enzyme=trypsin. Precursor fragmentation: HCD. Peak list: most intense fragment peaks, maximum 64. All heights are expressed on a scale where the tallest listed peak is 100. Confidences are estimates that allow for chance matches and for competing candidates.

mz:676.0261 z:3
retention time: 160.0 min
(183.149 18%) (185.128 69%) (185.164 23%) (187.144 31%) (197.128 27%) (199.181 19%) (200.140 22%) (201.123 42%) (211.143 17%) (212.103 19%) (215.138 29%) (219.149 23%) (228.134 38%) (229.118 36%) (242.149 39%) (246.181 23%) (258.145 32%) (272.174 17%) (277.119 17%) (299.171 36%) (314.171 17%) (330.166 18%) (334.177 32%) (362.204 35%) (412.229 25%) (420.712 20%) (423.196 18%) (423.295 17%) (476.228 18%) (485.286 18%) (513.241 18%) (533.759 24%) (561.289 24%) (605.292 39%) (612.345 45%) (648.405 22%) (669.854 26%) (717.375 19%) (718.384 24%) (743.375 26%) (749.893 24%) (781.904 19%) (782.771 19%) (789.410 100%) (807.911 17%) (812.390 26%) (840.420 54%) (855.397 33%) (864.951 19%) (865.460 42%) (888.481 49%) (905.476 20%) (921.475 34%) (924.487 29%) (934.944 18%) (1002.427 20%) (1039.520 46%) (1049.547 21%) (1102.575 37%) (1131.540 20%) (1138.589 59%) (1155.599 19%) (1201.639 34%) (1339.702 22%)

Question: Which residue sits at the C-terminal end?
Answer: K, lysine.

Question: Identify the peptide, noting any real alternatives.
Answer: ALNIFEHVDVVLAENSQK - 99%

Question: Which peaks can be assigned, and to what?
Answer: 185.128 = b2, 258.145 = y2-NH3, 299.171 = b3, 314.171 = internal VDV, 362.204 = y3, 561.289 = b10-NH3++, 605.292 = y5, 669.854 = y12++, 789.410 = y7, 807.911 = y14++, 888.481 = y8, 921.475 = y16++, 924.487 = b8, 1039.520 = b9, 1102.575 = y10, 1138.589 = b10, 1201.639 = y11

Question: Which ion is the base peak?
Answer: It is y7 at m/z 789.410: the last 7 residues (LAENSQK), charge 1+.

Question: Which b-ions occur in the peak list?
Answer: b2, b3, b8, b9 and b10.

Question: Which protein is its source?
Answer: Phosphopantetheine adenylyltransferase (coaD, Q8KDS9), residues 25 to 42.